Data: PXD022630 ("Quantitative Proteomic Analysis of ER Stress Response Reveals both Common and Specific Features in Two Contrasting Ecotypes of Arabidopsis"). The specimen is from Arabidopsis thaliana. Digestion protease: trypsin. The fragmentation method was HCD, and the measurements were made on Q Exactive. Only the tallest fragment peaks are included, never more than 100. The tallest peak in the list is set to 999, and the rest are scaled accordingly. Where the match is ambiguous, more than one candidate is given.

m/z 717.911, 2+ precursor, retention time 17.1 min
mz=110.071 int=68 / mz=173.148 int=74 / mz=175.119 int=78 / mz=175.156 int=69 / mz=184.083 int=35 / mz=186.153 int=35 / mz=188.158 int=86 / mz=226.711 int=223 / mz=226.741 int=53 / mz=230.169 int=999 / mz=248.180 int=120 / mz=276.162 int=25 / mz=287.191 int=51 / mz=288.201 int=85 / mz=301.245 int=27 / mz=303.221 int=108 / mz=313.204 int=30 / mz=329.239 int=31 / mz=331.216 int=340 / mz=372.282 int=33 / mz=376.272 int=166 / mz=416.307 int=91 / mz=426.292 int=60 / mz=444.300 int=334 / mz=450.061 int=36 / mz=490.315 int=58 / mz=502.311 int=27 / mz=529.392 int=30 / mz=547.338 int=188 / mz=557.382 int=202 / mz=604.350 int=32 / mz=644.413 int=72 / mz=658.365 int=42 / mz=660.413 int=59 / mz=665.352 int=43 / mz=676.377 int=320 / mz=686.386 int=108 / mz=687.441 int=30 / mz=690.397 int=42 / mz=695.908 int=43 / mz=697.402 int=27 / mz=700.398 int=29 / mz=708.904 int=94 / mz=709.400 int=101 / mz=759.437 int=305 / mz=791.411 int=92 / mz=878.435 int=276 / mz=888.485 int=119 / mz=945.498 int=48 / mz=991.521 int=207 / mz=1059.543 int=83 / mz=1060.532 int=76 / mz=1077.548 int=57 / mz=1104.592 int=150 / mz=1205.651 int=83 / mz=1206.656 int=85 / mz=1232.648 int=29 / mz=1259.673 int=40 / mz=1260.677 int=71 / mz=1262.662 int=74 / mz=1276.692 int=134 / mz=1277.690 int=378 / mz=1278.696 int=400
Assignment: [+229.1629]-TLLSDEGNK[+229.1629] (0.99)
PTMs: a TMT 6/10/11-plex tag on the N-terminus and a TMT 6/10/11-plex tag on K9
Molecular formula: C56[13C]8H109N13[15N]2O21
Monoisotopic mass: 1433.8132 Da
Backbone bonds with an ion: 8 of 8
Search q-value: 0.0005
Observed mass: 1433.807 Da
Fragment ions: y_1 (376.27) | y_2 (490.32) | y_3 (547.34) | y_4 (676.38) | y_5 (791.41) | y_6 (878.44) | y_7 (991.52) | y_8 (1104.59) | b_1 (331.22) | b_2 (444.30) | b_3 (557.38) | b_4 (644.41) | b_5 (759.44) | b_6 (888.49) | b_7 (945.50) | b_8 (1059.54) | y_4-H2O (658.37) | b_2-H2O (426.29) | a_1 (303.22) | a_2 (416.31) | a_3 (529.39) | parent-H2O^2 (708.90) | parent-NH3^2 (709.40) | intact tag (230.17) | b_8 isotope (1060.53)